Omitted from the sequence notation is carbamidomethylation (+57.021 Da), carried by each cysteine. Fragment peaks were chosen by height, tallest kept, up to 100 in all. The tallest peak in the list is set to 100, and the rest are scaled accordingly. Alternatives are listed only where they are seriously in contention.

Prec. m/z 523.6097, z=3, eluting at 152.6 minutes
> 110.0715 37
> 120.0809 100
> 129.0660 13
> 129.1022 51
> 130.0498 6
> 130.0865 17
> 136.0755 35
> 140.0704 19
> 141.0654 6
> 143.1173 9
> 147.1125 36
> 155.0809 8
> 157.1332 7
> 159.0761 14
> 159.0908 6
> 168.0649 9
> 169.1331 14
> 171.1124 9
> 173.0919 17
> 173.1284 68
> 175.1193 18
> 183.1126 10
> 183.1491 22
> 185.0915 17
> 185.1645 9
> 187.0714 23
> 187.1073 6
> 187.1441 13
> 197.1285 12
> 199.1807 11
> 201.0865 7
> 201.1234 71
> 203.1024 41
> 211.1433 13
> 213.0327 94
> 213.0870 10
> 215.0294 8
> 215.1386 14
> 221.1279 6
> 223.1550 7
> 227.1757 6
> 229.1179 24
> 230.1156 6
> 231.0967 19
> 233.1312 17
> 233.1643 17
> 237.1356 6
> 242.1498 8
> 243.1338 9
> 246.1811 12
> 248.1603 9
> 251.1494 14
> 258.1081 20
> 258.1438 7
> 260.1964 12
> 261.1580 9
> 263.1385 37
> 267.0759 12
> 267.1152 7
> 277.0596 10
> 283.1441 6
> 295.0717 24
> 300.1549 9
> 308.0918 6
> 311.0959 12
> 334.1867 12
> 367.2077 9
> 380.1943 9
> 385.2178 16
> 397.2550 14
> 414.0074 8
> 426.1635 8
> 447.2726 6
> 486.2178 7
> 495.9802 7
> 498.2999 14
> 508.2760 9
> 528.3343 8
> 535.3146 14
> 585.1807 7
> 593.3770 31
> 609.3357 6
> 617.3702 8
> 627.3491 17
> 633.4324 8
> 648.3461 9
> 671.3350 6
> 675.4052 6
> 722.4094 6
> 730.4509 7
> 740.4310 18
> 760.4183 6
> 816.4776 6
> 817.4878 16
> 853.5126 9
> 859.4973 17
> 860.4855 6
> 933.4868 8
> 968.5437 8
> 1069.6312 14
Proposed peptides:
1. TEAGELDLLEIHTK (99%)
Theoretical neutral mass: 1567.8094 Da
Intensity explained: 21%
Bond coverage: 9 of 13
Neutral mass: 1567.807 Da
Order not fixed by the main ion series: T1-E2, A3-L6
Explained peaks:
  110.0715 H immonium
  129.1022 y1-18
  130.0865 y1-17
  147.1125 y1
  203.1024 a2
  213.0870 b2-18
  231.0967 b2
  248.1603 y2
  367.2077 y3-18
  385.2178 y3
  498.2999 y4
  609.3357 y5-18
  627.3491 y5
  722.4094 y6-18
  740.4310 y6
  853.5126 y7
  968.5437 y8

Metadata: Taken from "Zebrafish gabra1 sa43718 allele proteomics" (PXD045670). Sample origin: Danio rerio. The sample: material: whole brain homogenate. Enzyme: trypsin. Mass spectrometer used: Q Exactive.